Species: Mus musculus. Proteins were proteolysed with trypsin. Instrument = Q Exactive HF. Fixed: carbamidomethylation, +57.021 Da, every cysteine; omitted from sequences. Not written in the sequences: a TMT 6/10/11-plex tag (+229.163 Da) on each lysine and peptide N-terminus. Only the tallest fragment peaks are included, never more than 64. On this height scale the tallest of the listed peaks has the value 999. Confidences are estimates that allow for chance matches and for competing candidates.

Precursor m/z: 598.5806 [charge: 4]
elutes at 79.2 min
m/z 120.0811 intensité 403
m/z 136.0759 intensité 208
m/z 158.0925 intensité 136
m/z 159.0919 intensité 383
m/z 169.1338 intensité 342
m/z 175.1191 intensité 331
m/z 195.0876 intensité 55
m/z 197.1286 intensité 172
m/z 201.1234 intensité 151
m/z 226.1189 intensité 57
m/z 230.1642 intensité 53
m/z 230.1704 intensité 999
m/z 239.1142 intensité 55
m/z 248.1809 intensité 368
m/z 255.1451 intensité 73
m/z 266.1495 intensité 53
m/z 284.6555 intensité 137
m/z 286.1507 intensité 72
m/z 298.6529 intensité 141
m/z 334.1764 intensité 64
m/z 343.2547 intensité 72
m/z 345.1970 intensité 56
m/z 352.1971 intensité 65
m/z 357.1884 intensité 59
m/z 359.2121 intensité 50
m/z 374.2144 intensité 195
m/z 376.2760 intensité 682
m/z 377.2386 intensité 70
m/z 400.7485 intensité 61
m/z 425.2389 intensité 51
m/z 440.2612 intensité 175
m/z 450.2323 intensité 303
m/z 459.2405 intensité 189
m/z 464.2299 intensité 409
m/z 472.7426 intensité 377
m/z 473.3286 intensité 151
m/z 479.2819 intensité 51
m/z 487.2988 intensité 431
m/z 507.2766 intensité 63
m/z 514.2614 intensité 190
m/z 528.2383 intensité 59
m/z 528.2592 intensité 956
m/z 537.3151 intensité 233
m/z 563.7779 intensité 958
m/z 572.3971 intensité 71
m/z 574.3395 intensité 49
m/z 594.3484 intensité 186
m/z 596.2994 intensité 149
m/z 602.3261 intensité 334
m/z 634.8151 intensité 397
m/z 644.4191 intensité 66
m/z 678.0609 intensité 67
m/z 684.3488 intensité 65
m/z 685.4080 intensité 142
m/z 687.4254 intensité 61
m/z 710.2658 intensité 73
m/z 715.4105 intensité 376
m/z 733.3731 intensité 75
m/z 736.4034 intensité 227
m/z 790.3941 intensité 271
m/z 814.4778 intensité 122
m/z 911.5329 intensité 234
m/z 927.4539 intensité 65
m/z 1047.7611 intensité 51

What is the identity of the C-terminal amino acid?
Residue: arginine (R).

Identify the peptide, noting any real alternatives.
* NYPEGHQAAAVLPVLDLAQR (very high)

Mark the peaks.
136.0759 -> imm Y, 158.0925 -> y(1)-NH3, 169.1338 -> PV-CO internal, 175.1191 -> y(1), 195.0876 -> GH internal, 197.1286 -> PV internal, 230.1704 -> whole tag, 286.1507 -> y(2)-NH3, 357.1884 -> y(3)-NH3, 374.2144 -> y(3), 425.2389 -> PVLD internal, 464.2299 -> b(6)^2, 479.2819 -> a(2), 487.2988 -> y(4), 507.2766 -> b(2), 528.2592 -> b(7)^2, 563.7779 -> b(8)^2, 602.3261 -> y(5), 634.8151 -> b(10)^2, 684.3488 -> b(11)^2, 715.4105 -> y(6), 733.3731 -> b(4), 790.3941 -> b(5), 814.4778 -> y(7), 911.5329 -> y(8), 927.4539 -> b(6)

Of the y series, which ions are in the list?
y1, y3, y4, y5, y6, y7 and y8.

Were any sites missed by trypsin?
Missed cleavages: none.

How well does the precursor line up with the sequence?
By calculation the m/z is 598.5800, which means an error of +1.0 ppm.